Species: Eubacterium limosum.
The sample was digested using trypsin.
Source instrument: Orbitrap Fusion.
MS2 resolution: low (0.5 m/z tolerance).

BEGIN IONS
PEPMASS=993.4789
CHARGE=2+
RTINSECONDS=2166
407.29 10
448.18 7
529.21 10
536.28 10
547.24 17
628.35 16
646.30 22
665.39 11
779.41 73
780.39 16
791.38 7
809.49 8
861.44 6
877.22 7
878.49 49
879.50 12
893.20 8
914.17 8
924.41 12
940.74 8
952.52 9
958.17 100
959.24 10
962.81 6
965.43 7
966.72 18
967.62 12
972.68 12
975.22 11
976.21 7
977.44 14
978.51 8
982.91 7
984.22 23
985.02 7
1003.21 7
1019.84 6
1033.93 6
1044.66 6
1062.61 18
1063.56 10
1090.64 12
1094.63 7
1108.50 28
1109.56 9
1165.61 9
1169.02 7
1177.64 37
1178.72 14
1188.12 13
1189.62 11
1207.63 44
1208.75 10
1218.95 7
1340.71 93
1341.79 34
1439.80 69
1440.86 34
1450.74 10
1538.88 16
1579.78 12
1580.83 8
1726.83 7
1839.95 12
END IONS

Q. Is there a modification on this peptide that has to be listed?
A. Yes. What should be reported: carbamidomethylation on C2.

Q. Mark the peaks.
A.
- 407.29: y3
- 448.18: b4
- 529.21: b5-H2O
- 536.28: y4
- 547.24: b5
- 628.35: b6-H2O
- 646.30: b6
- 665.39: y5
- 779.41: y6
- 780.39: y6 M+1
- 791.38: b7-H2O
- 809.49: b7
- 861.44: y7-NH3
- 878.49: y7
- 879.50: y7 M+1
- 924.41: b8
- 977.44: b9-H2O
- 978.51: b9-H2O M+1
- 1044.66: y9-H2O
- 1062.61: y9
- 1063.56: y9 M+1
- 1108.50: b10
- 1109.56: b10 M+1
- 1177.64: y10
- 1178.72: y10 M+1
- 1189.62: b11-H2O
- 1207.63: b11
- 1208.75: b11 M+1
- 1340.71: y11
- 1341.79: y11 M+1
- 1439.80: y12
- 1440.86: y12 M+1
- 1450.74: b13
- 1538.88: y13
- 1579.78: b14
- 1580.83: b14 M+1
- 1726.83: b15
- 1839.95: b16

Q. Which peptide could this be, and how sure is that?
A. TC[Carbamidomethyl]DAVVYDALVNEEFLK [near certain, 99%]